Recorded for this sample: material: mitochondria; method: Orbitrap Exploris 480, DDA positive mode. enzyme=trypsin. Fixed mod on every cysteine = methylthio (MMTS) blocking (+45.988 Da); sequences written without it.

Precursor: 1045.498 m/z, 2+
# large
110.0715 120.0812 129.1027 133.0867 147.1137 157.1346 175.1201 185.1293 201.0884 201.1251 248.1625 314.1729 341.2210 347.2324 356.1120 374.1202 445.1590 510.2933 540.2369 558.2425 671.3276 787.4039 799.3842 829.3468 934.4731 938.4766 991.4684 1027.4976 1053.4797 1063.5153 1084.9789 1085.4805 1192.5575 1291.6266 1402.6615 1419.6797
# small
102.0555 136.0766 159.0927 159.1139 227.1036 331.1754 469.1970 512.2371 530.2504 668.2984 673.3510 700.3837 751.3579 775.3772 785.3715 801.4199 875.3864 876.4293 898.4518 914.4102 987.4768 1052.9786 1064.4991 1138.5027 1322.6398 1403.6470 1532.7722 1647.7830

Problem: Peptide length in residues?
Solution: 17 residues.

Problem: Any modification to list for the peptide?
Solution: No modification to report.

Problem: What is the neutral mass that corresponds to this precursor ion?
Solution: The neutral mass is 2088.981 Da, from (m/z − 1.00728) × 2.

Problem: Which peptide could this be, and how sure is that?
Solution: LAEEDIQVEEFNYYVTK
ID confidence: secure, 99%

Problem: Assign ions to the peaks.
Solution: 102.0555: imm(E), 120.0812: imm(F), 129.1027: y1-H2O, 136.0766: imm(Y), 147.1137: y1, 157.1346: a2, 185.1293: b2, 201.0884: int AE, 201.1251: int VT, 248.1625: y2, 314.1729: b3, 341.2210: int IQV, 347.2324: y3, 356.1120: int EED-H2O, 374.1202: int EED, 445.1590: int AEED, 510.2933: y4, 530.2504: a5, 540.2369: b5-H2O, 558.2425: b5, 671.3276: b6, 673.3510: y5, 787.4039: y6, 799.3842: b7, 898.4518: b8, 934.4731: y7, 1027.4976: b9, 1063.5153: y8, 1192.5575: y9, 1291.6266: y10, 1402.6615: y11-NH3, 1419.6797: y11, 1532.7722: y12, 1647.7830: y13